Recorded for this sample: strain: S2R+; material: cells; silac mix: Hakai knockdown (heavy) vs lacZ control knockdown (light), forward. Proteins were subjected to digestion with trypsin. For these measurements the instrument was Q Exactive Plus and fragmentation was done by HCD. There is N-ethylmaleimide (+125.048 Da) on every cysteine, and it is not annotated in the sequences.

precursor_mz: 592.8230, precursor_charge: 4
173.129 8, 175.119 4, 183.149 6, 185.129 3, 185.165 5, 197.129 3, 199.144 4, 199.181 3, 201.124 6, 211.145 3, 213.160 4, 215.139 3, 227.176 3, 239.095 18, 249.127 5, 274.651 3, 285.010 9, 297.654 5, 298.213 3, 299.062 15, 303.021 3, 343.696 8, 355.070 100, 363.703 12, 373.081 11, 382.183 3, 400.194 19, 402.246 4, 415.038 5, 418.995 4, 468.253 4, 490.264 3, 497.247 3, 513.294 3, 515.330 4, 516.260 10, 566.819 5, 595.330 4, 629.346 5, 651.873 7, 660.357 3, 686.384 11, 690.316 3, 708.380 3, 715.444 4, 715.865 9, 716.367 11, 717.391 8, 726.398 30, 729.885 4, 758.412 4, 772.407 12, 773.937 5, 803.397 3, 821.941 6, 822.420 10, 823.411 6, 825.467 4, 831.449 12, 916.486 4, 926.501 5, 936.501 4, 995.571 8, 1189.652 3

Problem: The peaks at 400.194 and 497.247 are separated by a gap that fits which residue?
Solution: Gap: 97.053 | Match: proline (P) | Residue mass: 97.053

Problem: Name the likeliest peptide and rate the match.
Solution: ERNPPIDLMIGHGIVPICIR
Reliability: almost certain

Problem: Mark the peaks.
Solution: 726.398 y5; 400.194 b3; 363.703 y5^2; 831.449 y14^2; 772.407 b14^2; 716.367 b13^2 13C; 516.260 y3; 822.420 b7; 715.865 b13^2; 717.391 y12^2; 995.571 y8; 651.873 y11^2; 821.941 b15^2; 566.819 y9^2; 629.346 y4; 773.937 y13^2; 249.127 b4^2; 297.654 b5^2; 825.467 y6; 595.330 y10^2; 175.119 y1; 468.253 b8^2; 497.247 b4; 1189.652 y10; 382.183 b3-18

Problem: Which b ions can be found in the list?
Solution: b3, b4, b5, b7, b8, b13, b14 and b15.

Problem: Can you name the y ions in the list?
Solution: y1, y3, y4, y5, y6, y8, y9, y10, y11, y12, y13 and y14.

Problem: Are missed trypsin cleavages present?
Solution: 1: after R2.

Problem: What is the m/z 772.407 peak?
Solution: You are looking at b14^2 at m/z 772.407, which corresponds to the first 14 residues (ERNPPIDLMIGHGI), charge 2+.